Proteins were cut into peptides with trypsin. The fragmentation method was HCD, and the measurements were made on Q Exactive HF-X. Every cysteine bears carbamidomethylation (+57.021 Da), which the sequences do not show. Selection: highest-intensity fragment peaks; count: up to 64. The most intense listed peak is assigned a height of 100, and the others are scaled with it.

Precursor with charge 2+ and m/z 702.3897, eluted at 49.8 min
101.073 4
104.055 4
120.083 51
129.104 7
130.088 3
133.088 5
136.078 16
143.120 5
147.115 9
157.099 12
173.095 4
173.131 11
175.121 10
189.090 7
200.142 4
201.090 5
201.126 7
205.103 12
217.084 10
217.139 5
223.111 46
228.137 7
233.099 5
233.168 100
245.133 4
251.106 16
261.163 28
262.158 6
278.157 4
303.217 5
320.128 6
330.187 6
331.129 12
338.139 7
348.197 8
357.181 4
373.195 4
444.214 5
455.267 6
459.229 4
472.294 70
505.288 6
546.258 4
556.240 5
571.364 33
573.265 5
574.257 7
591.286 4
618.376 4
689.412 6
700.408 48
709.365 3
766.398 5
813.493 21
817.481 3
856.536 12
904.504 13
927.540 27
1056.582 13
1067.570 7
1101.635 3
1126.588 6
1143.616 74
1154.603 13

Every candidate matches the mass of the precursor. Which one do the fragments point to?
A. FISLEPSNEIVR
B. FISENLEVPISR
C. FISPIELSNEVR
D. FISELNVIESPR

B

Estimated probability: 99%
Assignments: 120.08 [immonium F], 173.13 [int. IS-CO], 175.12 [y1+], 189.09 [int. SE-CO], 200.14 [int. NL-CO], 201.13 [int. IS], 217.08 [int. SE], 228.14 [int. NL], 233.17 [a2+], 261.16 [b2+], 262.16 [y2+], 330.19 [b3-H2O+], 331.13 [int. SEN], 348.20 [b3+], 357.18 [int. ENL], 444.21 [int. ISEN], 455.27 [y4-NH3+], 459.23 [b4-H2O+], 472.29 [y4+], 571.36 [y5+], 574.26 [b5-NH3+], 591.29 [b5+], 700.41 [y6+], 813.49 [y7+], 927.54 [y8+], 1056.58 [y9+], 1126.59 [y10-NH3+], 1143.62 [y10+]
Probably mixed in: SYSYSQALNIMK/2 at m/z 702.86, with 147.12 [y1+], 251.11 [b2+], 278.16 [y2+], 338.14 [b3+], 505.29 [y4+], 618.38 [y5+], 689.41 [y6+], 904.50 [y8+], 1067.57 [y9+], 1154.60 [y10+]